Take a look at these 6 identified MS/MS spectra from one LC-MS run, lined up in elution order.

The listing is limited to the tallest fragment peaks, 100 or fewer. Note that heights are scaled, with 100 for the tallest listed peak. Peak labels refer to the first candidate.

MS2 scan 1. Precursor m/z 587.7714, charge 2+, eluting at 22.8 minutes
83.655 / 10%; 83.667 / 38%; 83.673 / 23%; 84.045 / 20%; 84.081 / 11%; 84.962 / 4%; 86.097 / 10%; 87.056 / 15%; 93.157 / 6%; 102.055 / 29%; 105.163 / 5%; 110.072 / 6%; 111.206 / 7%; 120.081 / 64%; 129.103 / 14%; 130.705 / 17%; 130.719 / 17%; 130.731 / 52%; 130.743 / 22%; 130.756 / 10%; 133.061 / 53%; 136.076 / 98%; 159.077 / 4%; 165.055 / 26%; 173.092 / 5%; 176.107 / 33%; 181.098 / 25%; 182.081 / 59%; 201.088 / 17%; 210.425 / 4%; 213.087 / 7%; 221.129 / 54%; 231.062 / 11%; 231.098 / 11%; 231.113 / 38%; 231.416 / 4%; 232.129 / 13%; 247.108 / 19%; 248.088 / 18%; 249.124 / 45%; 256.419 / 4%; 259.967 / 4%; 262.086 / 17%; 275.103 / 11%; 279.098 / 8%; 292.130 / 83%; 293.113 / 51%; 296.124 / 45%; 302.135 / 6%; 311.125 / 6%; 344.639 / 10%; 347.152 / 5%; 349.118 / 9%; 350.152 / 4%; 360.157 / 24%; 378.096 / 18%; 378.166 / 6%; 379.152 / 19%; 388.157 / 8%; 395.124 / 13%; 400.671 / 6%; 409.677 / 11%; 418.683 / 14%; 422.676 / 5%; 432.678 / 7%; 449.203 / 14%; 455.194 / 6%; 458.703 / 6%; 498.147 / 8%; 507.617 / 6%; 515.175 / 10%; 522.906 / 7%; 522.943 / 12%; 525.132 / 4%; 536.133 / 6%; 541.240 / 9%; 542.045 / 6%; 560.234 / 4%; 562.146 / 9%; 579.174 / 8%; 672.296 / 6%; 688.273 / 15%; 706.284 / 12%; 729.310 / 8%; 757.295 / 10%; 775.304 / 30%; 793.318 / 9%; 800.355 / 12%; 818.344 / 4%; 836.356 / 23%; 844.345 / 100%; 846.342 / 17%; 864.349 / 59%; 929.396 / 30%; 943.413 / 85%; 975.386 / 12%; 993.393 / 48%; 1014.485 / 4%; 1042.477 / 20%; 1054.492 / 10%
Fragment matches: 133.061 (y1); 232.129 (y2); 201.088 (b2); 672.296 (b6); 844.345 (b8); 422.676 (b8++); 943.413 (b9); 1042.477 (b10); 102.055 (a1); 173.092 (a2); 1014.485 (a10); 84.045 (immonium E-H2O); 87.056 (immonium N)
Possible peptides:
  EAREADGDVVN, 95%
Backbone bonds with an ion: 5 of 10

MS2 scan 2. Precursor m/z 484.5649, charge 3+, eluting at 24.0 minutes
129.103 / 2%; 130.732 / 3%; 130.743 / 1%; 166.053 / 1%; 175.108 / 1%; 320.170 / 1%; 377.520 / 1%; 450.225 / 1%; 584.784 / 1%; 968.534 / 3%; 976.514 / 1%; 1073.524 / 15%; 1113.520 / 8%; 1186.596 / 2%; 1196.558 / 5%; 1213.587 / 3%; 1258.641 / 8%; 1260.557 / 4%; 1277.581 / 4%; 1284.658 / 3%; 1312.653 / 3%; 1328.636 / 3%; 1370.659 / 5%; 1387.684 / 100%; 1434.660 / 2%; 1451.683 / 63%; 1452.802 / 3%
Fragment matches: 175.108 (y2); 320.170 (b6++); 1073.524 (b9); 1277.581 (b11); 1113.520 (b10-NH3); 1213.587 (b11-CH4SO); 1260.557 (b11-NH3); 1312.653 (b12-CH4SO); 1451.683 (p)
Possible peptides:
  RGRPGDRYDGM(+15.99)VG, 90%
Backbone bonds with an ion: 3 of 12

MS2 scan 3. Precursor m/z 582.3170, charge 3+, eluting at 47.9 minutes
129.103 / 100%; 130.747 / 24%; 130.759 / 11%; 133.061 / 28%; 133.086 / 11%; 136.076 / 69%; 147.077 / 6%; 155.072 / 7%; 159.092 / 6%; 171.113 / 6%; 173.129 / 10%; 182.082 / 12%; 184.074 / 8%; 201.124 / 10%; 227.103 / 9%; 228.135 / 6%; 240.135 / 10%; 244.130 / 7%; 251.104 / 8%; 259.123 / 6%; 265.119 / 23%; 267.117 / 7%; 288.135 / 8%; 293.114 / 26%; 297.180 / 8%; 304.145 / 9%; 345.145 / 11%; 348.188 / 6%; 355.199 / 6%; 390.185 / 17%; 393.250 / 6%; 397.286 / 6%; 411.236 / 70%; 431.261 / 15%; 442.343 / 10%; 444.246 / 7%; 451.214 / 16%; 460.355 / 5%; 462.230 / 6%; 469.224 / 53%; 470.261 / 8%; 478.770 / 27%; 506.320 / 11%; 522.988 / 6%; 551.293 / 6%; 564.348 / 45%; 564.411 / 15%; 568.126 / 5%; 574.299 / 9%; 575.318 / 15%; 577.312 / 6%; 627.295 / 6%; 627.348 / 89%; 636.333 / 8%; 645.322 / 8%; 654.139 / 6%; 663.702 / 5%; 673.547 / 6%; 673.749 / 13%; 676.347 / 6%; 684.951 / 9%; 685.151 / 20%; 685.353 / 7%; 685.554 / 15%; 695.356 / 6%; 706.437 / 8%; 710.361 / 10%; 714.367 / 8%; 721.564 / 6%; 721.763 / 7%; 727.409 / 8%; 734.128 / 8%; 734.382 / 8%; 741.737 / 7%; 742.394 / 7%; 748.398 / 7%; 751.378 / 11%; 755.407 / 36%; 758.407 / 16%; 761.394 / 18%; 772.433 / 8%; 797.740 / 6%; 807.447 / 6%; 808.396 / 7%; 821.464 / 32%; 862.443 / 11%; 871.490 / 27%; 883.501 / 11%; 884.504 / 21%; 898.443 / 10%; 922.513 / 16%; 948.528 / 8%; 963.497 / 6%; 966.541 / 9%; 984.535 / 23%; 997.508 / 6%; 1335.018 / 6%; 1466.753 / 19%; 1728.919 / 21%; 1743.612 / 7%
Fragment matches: 133.061 (y1); 348.188 (y3); 462.230 (y4); 575.318 (y5); 761.394 (y6); 862.443 (y7); 627.348 (b5); 755.407 (b6); 883.501 (b7); 244.130 (y2-NH3); 551.293 (y9-NH3++); 966.541 (b8-H2O); 734.382 (b12-NH3++); 727.409 (a6); 159.092 (immonium W)
Possible peptides:
  IRELDQKTWLNSKN, 99%
Backbone bonds with an ion: 8 of 13

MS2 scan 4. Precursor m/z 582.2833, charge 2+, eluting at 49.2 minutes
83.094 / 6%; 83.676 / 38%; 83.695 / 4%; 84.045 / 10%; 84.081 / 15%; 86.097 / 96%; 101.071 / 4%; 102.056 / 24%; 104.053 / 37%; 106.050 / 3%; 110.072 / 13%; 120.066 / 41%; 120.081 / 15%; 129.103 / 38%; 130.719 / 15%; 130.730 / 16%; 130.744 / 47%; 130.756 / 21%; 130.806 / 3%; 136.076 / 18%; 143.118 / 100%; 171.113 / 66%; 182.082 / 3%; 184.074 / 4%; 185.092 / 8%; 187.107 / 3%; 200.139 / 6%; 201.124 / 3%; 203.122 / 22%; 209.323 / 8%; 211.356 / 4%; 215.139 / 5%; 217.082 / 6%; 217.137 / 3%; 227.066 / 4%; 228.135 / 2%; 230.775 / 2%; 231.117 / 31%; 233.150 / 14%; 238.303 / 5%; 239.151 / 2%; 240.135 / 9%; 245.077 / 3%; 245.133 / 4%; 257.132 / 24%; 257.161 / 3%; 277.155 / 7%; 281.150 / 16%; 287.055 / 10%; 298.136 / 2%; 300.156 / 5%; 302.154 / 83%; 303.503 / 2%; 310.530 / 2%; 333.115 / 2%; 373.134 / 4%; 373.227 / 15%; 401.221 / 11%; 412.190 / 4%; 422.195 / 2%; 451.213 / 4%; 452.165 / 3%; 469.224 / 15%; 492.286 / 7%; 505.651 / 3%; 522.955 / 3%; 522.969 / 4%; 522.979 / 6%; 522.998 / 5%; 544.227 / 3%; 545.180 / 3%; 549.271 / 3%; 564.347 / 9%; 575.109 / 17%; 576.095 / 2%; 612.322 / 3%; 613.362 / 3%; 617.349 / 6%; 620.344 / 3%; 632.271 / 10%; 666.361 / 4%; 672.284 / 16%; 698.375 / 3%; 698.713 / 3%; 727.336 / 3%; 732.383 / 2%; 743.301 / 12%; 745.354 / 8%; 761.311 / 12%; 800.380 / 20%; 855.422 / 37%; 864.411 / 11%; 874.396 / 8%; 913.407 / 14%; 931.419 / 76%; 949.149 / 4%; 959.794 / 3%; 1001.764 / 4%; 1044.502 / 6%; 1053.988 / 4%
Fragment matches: 120.066 (y1); 233.150 (y2); 492.286 (y4); 620.344 (y5); 864.411 (y7); 171.113 (b2); 300.156 (b3); 544.227 (b5); 672.284 (b6); 800.380 (b7); 931.419 (b8); 1044.502 (b9); 102.056 (y1-H2O); 215.139 (y2-H2O); 913.407 (b8-H2O); 143.118 (a2); 217.082 (int(ED-CO)); 217.137 (int(ML-CO)); 227.066 (int(ED-H2O)); 245.077 (int(ED)); 245.133 (int(ML)); 257.161 (int(QK)); 373.134 (int(DEQ)); 373.227 (int(KML)); 84.045 (immonium E-H2O); 84.081 (immonium K-NH3); 86.097 (immonium L/I); 101.071 (immonium Q); 104.053 (immonium M)
Possible peptides:
  GLEDEQKMLT, 99%
Backbone bonds with an ion: 7 of 9

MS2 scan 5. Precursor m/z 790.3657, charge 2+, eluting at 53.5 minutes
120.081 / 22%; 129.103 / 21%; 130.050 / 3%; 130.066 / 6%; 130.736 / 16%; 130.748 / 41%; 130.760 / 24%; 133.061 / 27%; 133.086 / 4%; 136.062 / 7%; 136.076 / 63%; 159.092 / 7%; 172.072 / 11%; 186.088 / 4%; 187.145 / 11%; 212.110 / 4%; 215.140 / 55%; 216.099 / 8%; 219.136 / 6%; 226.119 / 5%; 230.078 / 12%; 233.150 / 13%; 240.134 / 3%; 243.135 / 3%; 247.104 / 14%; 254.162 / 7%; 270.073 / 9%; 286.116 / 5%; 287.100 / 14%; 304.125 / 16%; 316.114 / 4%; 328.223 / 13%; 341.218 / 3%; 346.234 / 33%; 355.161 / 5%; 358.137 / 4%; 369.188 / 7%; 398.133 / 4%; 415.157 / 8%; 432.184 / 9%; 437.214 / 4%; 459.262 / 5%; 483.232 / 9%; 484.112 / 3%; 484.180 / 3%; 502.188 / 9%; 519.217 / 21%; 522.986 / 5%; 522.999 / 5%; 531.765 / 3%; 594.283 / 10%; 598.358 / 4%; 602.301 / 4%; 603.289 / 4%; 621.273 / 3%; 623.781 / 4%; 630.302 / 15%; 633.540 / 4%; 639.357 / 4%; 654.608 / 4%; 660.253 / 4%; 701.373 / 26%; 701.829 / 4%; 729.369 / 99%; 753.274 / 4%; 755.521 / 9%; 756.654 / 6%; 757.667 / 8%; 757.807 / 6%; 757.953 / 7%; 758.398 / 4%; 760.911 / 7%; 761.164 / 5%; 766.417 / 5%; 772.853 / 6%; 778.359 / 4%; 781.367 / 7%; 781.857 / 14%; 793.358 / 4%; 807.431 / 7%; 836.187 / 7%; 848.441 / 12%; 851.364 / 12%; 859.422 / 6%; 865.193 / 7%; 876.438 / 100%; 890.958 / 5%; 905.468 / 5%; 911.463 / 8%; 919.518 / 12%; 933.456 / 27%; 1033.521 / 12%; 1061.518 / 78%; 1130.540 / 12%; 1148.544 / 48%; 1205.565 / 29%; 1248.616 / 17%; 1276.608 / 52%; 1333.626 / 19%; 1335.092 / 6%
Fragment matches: 133.061 (y1); 247.104 (y2); 304.125 (y3); 432.184 (y5); 519.217 (y6); 851.364 (y9); 254.162 (b2); 369.188 (b3); 483.232 (b4); 630.302 (b5); 729.369 (b6); 876.438 (b7); 933.456 (b8); 1061.518 (b9); 1148.544 (b10); 1205.565 (b11); 603.289 (b11++); 1276.608 (b12); 1333.626 (b13); 230.078 (y2-NH3); 286.116 (y3-H2O); 287.100 (y3-NH3); 358.137 (y4-NH3); 415.157 (y5-NH3); 502.188 (y6-NH3); 1130.540 (b10-H2O); 594.283 (b11-H2O++); 602.301 (a5); 701.373 (a6); 848.441 (a7); 905.468 (a8); 1033.521 (a9); 1248.616 (a12); 781.367 (p-H2O++); 781.857 (p-NH3++); 172.072 (int(GN)); 186.088 (int(GQ)); 216.099 (int(QS)); 120.081 (immonium F)
Possible peptides:
  RPDNFVFGQSGAGNN, 99%
Backbone bonds with an ion: 13 of 14

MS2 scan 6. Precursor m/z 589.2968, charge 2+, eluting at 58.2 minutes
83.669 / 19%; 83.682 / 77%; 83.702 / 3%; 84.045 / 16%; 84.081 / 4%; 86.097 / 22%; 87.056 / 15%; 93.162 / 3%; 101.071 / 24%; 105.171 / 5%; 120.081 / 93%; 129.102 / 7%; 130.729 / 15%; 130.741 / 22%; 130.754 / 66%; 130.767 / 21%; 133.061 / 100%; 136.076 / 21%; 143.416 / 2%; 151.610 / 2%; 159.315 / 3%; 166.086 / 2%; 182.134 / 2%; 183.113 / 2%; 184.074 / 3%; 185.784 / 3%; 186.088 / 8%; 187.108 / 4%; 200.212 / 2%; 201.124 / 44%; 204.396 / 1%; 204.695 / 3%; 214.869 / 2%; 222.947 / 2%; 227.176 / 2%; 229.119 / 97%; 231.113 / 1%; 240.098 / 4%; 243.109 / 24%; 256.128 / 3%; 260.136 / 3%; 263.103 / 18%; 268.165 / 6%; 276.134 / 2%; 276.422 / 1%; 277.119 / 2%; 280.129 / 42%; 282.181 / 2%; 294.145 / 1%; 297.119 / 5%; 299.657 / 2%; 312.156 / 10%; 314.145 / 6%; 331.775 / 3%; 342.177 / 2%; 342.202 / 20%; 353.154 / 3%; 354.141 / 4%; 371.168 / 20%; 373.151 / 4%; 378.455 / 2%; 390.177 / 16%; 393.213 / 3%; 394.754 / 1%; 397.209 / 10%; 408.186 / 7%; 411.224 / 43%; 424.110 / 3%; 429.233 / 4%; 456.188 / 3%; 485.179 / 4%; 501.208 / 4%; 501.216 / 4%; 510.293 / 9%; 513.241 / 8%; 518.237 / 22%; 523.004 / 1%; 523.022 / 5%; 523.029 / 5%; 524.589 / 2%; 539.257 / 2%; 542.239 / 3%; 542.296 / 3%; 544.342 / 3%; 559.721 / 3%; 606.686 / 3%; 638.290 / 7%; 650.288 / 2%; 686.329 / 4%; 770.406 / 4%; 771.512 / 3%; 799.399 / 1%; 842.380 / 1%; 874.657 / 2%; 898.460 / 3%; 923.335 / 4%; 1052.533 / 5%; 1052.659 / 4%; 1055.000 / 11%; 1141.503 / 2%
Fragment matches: 133.061 (y1); 280.129 (y2); 408.186 (y3); 650.288 (y6); 229.119 (b2); 342.202 (b3); 429.233 (b4); 770.406 (b8); 898.460 (b9); 263.103 (y2-NH3); 390.177 (y3-H2O); 518.237 (y4-H2O); 411.224 (b4-H2O); 510.293 (b5-H2O); 201.124 (a2); 186.088 (int(GQ)); 187.108 (int(SV)); 243.109 (int(GGQ)); 276.134 (int(QF)); 314.145 (int(GQQ)); 342.177 (int(VGGQ)); 371.168 (int(GGQQ)); 84.045 (immonium E-H2O); 86.097 (immonium L/I); 87.056 (immonium N); 101.071 (immonium Q); 120.081 (immonium F)
Possible peptides:
  VELSVGGQQFN, 99%
Backbone bonds with an ion: 7 of 10

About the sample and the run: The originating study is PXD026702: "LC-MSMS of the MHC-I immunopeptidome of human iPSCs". Biological source: Homo sapiens. Cell pellets lysed in detergent buffer, MHC-I complexes immunoprecipitated with W6/32 beads, acid-eluted, peptides desalted on C18 stage tips; nanoLC C18 (56 or 106 min gradient) on Q Exactive HF, positive mode, top-20 DDA. The sample: strain: Fibro-iPSC; material: cells; treatment: untreated; extract: MHC class I immunoprecipitation (W6/32). No protease was added before measurement. Source instrument: Q Exactive HF.